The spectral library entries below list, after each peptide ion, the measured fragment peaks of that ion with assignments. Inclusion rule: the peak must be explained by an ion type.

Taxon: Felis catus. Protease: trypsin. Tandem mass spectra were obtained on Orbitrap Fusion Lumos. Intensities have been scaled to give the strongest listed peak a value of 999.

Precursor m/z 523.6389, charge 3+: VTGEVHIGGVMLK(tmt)
110.071(195) = imm. H
173.128(139) = a2
201.123(97) = b2
230.170(924) = cleaved tag
376.276(999) = y1
423.197(107) = GEVH internal
489.360(281) = y2
542.331(138) = y8(2+)
620.400(153) = y3
684.896(100) = y11(2+)
735.420(134) = y12(2+)
776.489(96) = y5
833.512(532) = y6
946.595(258) = y7
949.507(95) = b10
Certainty: confident

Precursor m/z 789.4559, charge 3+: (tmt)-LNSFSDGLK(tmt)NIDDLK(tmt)
230.170(999) = cleaved tag
315.259(166) = a1
343.254(201) = b1
376.275(379) = y1
457.296(148) = b2
489.359(550) = y2
544.327(126) = b3
604.386(363) = y3
691.396(115) = b4
710.910(193) = b9(2+)
719.410(229) = y4
737.454(949) = y9(2+)
767.932(294) = b10(2+)
783.448(195) = precursor-H2O(3+)
783.779(365) = precursor-NH3(3+)
881.989(415) = b12(2+)
893.454(694) = b6
939.500(687) = b13(2+)
1012.556(226) = y14(2+)
1063.557(124) = b8
Certainty: confident

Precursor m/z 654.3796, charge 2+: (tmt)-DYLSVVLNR
112.087(150) = imm. R-NH3
136.075(201) = imm. Y
175.118(519) = y1
230.170(999) = cleaved tag
272.135(161) = y2-NH3
345.197(225) = b1
508.257(160) = b2
621.342(148) = b3
645.863(182) = precursor-NH3(2+)
687.411(192) = y6
690.362(176) = b4-H2O
708.376(321) = b4
789.434(203) = b5-H2O
807.443(596) = b5
906.511(404) = b6
963.558(469) = y8
Certainty: confident

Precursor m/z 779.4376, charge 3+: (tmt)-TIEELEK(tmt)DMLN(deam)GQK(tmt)
230.169(769) = cleaved tag
331.217(118) = b1
376.275(349) = y1
444.302(172) = b2
561.354(999) = y3
573.342(116) = b3
676.381(462) = y4
702.392(137) = b4
708.901(584) = b8(2+)
773.439(142) = precursor-H2O(3+)
773.762(148) = precursor-NH3(3+)
774.421(309) = b9(2+)
789.466(136) = y5
888.476(701) = b11(2+)
920.502(131) = y6
944.503(130) = b6
1003.544(190) = y13(2+)
Certainty: confident

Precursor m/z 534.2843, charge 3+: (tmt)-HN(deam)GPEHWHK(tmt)
110.071(415) = imm. H
159.091(163) = imm. W
230.170(471) = cleaved tag
257.171(282) = y2(2+)
296.151(76) = HW-CO internal
324.146(81) = HW internal
341.697(179) = y3-NH3(2+)
350.211(166) = y3(2+)
367.229(124) = b1
376.276(647) = y1
383.190(93) = b5(2+)
418.740(100) = y4(2+)
451.720(386) = b6(2+)
482.256(452) = b2
513.335(999) = y2
539.278(149) = b3
544.760(121) = b7(2+)
560.299(328) = y7(2+)
617.812(116) = y8(2+)
699.414(320) = y3
737.378(171) = a5
765.372(544) = b5
874.434(145) = a6
902.432(323) = b6
Certainty: confident

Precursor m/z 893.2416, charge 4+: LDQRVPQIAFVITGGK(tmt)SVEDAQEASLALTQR
120.081(366) = imm. F
230.170(261) = cleaved tag
419.233(347) = b7(2+)
475.774(193) = b8(2+)
511.293(367) = b9(2+)
517.309(193) = y4
584.828(335) = b10(2+)
588.347(462) = y5
612.347(219) = b5
701.429(191) = y6
788.462(359) = y7
837.458(348) = b7
859.499(444) = y8
950.540(145) = b8
988.543(429) = y9
1016.546(294) = y17(2+)
1020.589(165) = b17(2+)
1021.578(495) = b9
1045.057(999) = y18(2+)
1095.581(722) = y19(2+)
1116.602(261) = y10
1152.124(776) = y20(2+)
1168.646(326) = b10
1187.636(300) = y11
1192.161(295) = b20(2+)
1201.657(254) = y21(2+)
1227.680(168) = b21(2+)
1267.715(226) = b11
1275.185(177) = y22(2+)
Certainty: confident